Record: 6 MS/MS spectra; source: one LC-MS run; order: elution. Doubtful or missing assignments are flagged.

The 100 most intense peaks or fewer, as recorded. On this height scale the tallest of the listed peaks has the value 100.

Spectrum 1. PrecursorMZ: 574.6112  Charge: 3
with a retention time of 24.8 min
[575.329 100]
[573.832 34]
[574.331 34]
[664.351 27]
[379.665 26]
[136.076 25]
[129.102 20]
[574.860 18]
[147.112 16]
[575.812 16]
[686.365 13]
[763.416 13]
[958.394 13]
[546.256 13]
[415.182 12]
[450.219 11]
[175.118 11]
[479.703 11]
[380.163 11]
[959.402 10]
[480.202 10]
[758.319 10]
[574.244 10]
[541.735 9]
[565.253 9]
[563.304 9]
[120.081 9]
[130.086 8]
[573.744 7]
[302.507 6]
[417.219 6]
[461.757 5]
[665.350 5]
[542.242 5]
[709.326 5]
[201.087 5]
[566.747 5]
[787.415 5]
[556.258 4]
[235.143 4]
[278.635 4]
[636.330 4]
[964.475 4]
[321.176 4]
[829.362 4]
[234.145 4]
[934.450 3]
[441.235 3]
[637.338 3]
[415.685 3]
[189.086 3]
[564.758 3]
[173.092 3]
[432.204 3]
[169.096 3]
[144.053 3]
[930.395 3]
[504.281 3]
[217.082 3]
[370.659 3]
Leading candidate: RFHDSDAEVTIESSK at M+1, 99%
Bond coverage: 12 of 14
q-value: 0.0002
What each peak is:
mz,ion
120.081,immonium F
129.102,y1-H2O+
130.086,y1-NH3+
147.112,y1+
173.092,int. AE-CO
189.086,int. ES-CO
201.087,int. AE
217.082,int. ES
234.145,y2+
278.635,b4++
321.176,y3+
370.659,b6-H2O++
379.665,b6++
380.163,b6++ M+1
415.182,b7++
415.685,b7++ M+1
432.204,y4-H2O+
441.235,b3+
450.219,y4+
479.703,b8++
480.202,b8++ M+1
556.258,b4+
563.304,y5+
664.351,y6+
665.350,y6+ M+1
709.326,y13++
758.319,b6+
763.416,y7+
829.362,b7+
958.394,b8+
959.402,b8+ M+1

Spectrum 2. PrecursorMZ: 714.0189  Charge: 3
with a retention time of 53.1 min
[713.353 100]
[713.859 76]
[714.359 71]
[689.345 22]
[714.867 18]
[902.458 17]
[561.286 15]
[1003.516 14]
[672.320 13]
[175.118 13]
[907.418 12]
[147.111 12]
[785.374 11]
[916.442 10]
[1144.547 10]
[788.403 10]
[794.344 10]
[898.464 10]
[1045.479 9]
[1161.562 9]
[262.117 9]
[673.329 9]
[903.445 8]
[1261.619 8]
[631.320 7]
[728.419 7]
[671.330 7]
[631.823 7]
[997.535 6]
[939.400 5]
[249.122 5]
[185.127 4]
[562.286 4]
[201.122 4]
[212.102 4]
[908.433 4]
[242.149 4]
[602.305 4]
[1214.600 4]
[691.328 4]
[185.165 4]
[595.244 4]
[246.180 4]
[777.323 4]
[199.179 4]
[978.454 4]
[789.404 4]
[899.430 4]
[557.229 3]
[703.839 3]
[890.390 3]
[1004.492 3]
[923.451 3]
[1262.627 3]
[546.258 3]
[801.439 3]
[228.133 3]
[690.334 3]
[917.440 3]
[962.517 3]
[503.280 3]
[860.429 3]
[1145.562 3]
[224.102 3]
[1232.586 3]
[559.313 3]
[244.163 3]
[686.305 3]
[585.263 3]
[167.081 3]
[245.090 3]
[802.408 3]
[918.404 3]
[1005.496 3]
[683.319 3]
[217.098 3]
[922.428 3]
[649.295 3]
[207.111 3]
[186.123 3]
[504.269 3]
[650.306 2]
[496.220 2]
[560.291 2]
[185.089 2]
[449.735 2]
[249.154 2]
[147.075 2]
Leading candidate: AGIANM(ox)YGIAGTTNVQGEEVK at M+1, 99%
Bond coverage: 12 of 20
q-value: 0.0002
What each peak is:
mz,ion
147.111,y1+
185.127,int. IA
228.133,int. VQ
242.149,b3+
246.180,y2+
504.269,y4+
557.229,b6-NH3+
561.286,y5+
562.286,y5+ M+1
671.330,y6-H2O+
672.320,y6-NH3+
673.329,b7-CH4SO+
689.345,y6+
777.323,b8-NH3+
788.403,y7+
789.404,y7+ M+1
794.344,b8+
890.390,b9-NH3+
902.458,y8+
907.418,b9+
978.454,b10+
1003.516,y9+
1144.547,y11-NH3+
1161.562,y11+
1214.600,y12-H2O+
1232.586,y12+

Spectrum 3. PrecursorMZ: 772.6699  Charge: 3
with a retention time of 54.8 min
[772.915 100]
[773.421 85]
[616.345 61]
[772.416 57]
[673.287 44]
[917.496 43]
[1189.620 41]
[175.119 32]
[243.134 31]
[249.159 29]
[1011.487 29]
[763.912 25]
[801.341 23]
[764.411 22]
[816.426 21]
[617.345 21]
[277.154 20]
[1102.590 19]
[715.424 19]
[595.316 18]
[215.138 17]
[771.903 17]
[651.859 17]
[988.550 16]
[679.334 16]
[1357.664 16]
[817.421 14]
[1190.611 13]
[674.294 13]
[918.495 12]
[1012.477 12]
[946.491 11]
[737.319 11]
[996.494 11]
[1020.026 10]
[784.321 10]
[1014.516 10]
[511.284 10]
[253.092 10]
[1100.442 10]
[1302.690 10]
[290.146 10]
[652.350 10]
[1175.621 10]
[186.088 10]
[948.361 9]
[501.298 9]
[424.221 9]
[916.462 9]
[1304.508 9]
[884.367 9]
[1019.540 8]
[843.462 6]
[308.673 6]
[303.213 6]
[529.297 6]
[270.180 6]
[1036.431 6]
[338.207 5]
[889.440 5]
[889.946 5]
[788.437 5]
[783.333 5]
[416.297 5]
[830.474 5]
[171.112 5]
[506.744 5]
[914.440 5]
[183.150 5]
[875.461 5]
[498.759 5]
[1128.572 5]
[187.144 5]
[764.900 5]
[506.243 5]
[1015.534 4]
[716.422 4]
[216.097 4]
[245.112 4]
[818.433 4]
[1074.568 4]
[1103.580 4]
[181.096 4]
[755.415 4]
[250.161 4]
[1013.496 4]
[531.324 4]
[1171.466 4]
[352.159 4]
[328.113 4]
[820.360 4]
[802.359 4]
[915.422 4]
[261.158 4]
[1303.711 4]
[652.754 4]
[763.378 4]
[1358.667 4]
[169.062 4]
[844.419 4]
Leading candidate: DHVNM(ox)MGFAGNNPLQGPNDDR at M+1, 50%; or DHVNMM(ox)GFAGNNPLQGPNDDR at M+1, 45%
These differ only in where the modification sits.
What each peak is, taking the likeliest candidate:
mz,ion
175.119,y1+
253.092,b2+
290.146,y2+
352.159,b3+
506.243,y9++
506.744,y9++ M+1
652.754,b12++
673.287,y6+
674.294,y6+ M+1
783.333,y7-H2O+
784.321,y7-NH3+
801.341,y7+
884.367,b8-CH4SO+
914.440,y8+
948.361,b8+
1011.487,y9+
1304.508,b12+

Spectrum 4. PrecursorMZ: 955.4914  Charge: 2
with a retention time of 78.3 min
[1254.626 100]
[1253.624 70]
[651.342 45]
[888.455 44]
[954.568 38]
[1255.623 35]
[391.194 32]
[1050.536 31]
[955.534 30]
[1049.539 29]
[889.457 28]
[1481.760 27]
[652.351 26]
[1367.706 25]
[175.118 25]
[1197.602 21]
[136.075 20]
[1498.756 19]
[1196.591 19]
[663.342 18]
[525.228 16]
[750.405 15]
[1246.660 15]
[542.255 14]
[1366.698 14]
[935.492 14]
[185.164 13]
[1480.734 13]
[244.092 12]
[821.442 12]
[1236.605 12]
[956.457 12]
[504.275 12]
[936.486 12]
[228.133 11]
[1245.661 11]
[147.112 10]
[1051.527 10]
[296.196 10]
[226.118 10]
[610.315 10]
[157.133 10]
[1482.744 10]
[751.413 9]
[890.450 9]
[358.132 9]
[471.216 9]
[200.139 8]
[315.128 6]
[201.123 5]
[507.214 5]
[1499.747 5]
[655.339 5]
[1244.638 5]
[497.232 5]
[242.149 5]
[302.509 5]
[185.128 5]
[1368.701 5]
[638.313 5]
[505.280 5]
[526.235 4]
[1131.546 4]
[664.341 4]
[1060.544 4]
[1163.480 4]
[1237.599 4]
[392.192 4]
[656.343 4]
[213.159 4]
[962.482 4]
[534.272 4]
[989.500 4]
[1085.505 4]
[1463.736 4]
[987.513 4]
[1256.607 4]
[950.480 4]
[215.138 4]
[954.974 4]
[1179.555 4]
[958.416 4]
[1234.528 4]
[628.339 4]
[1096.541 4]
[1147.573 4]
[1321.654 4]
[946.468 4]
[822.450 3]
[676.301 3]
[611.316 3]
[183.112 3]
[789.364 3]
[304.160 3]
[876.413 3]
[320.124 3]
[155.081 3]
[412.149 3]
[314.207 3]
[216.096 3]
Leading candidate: LAGGENLGFNNAVFLSER at M+2, 99%
Bond coverage: 15 of 17
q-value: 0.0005
What each peak is:
mz,ion
157.133,a2+
175.118,y1+
185.128,b2+
242.149,b3+
244.092,int. GGE
304.160,y2+
315.128,int. AGGE
358.132,int. GGEN
391.194,y3+
504.275,y4+
505.280,y4+ M+1
525.228,b6-NH3+
526.235,b6-NH3+ M+1
542.255,b6+
638.313,b7-NH3+
651.342,y5+
655.339,b7+
656.343,b7+ M+1
750.405,y6+
751.413,y6+ M+1
821.442,y7+
822.450,y7+ M+1
935.492,y8+
1049.539,y9+
1050.536,y9+ M+1
1179.555,y10-NH3+
1196.591,y10+
1197.602,y10+ M+1
1236.605,y11-NH3+
1237.599,y11-NH3+ M+1
1253.624,y11+
1254.626,y11+ M+1
1255.623,y11+ M+2
1366.698,y12+
1367.706,y12+ M+1
1368.701,y12+ M+2
1463.736,y13-NH3+
1480.734,y13+

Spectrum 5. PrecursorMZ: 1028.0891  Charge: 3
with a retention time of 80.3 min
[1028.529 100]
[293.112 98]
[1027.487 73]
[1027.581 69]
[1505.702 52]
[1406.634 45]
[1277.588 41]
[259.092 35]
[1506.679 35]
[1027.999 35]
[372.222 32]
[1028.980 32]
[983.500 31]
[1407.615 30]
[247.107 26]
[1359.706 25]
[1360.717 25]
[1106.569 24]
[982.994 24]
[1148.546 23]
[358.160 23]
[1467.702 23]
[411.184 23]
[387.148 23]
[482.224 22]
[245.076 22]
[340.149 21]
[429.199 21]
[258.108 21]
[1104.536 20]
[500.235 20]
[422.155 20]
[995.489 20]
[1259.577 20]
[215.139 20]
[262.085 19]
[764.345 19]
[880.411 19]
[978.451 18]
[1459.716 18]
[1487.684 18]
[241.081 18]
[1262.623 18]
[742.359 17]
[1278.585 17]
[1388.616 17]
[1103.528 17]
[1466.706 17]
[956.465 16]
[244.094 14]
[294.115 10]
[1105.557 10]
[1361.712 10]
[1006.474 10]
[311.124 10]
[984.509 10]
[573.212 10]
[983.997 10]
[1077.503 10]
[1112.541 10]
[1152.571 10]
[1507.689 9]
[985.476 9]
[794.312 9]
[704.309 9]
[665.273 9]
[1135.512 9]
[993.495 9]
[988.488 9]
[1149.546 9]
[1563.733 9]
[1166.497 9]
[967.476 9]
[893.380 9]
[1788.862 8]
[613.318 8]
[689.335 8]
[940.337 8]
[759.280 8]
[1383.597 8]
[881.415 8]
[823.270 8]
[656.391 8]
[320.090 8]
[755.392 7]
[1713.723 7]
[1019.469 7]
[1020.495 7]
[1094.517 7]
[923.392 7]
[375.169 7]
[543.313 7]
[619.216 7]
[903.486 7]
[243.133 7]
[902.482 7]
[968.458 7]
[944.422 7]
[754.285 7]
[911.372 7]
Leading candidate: EDLAALEKDYEEVGM(ox)DSTEGEGEGAEEY at M+1, 99%
Bond coverage: 14 of 27
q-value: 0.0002
What each peak is:
mz,ion
244.094,int. GEG
245.076,b2+
258.108,int. EGA
293.112,y2-H2O+
294.115,y2-H2O+ M+1
311.124,y2+
320.090,int. GM(ox)D
340.149,b3-H2O+
358.160,b3+
387.148,int. EGAE
411.184,b4-H2O+
422.155,y3-H2O+
429.199,b4+
482.224,b5-H2O+
500.235,b5+
613.318,b6+
742.359,b7+
754.285,y7+
940.337,y9+
967.476,b9-H2O+
968.458,b9-NH3+
985.476,b9+
1148.546,b10+
1149.546,b10+ M+1
1259.577,b11-H2O+
1277.588,b11+
1278.585,b11+ M+1
1388.616,b12-H2O+
1406.634,b12+
1487.684,b13-H2O+
1505.702,b13+

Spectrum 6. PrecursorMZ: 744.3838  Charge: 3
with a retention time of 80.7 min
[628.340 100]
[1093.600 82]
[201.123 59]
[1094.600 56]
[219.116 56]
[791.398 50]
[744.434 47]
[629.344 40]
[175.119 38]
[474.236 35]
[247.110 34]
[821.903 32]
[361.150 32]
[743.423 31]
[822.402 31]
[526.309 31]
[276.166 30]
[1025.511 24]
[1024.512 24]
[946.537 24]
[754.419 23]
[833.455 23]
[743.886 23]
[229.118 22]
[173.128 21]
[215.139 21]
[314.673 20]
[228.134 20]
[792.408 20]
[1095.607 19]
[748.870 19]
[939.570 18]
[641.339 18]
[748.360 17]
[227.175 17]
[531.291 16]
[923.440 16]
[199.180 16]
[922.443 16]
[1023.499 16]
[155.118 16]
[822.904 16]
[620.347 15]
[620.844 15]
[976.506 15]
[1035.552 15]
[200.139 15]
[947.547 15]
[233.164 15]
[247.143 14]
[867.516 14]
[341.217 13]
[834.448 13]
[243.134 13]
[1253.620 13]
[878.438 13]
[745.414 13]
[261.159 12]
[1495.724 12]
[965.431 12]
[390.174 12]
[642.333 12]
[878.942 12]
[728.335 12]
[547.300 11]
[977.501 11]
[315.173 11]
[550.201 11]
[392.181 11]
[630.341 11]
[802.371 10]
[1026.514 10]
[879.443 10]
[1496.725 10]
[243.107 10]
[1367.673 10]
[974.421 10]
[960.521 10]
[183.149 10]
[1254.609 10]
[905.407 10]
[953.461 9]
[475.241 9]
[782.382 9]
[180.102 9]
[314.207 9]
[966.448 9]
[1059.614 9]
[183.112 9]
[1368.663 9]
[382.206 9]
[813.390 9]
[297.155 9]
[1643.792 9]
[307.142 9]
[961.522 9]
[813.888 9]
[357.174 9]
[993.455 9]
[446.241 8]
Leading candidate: M(ox)VNLIFGANC(cam)PELLDHLTR at M+2, 99%
Bond coverage: 15 of 18
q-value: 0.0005
What each peak is:
mz,ion
175.119,y1+
183.112,b2-CH4SO+
219.116,a2+
243.107,int. GAN
247.110,b2+
276.166,y2+
297.155,b3-CH4SO+
341.217,int. NLI
361.150,b3+
390.174,int. FGAN
446.241,a4+
474.236,b4+
475.241,b4+ M+1
526.309,y4+
547.300,y9++
641.339,y5+
748.360,y13++
754.419,y6+
791.398,b7+
792.408,b7+ M+1
813.390,y14-NH3++
813.888,y14-NH3++ M+1
821.903,y14++
822.402,y14++ M+1
822.904,y14++ M+2
867.516,y7+
878.438,y15++
878.942,y15++ M+1
879.443,y15++ M+2
976.506,b9+
977.501,b9+ M+1
1093.600,y9+
1094.600,y9+ M+1
1095.607,y9+ M+2
1253.620,y10+
1367.673,y11+
1495.724,y13+
1496.725,y13+ M+1

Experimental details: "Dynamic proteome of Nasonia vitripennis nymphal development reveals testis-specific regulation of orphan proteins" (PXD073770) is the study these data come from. The sample was taken from Nasonia vitripennis. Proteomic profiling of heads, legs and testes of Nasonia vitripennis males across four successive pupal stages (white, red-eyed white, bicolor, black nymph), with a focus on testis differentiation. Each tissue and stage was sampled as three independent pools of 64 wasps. The digestion used trypsin. Acquisition was done on Q Exactive HF.